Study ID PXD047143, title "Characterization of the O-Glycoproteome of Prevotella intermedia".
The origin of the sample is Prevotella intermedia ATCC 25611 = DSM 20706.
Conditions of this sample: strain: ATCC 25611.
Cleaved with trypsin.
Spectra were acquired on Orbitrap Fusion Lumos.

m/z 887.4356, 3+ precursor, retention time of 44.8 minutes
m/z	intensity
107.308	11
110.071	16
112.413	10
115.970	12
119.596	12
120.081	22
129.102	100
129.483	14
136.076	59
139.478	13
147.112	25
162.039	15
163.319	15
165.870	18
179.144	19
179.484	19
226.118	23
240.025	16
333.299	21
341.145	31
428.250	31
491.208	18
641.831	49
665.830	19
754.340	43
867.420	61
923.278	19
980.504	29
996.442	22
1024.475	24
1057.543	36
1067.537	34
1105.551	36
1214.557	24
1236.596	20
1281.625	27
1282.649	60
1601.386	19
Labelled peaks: 120.081 immonium F | 129.102 y1-H2O | 136.076 immonium Y | 147.112 y1 | 428.250 b4 | 754.340 y7 | 867.420 y8 | 980.504 y9 | 1067.537 y10 | 1105.551 b10
Peptide: ADKIADYKAEPIMM[Oxidation]SLLSSNDFGK
Confidence: fair
Close rivals: ADKIADYKAEPIM[Oxidation]MSLLSSNDFGK - speculative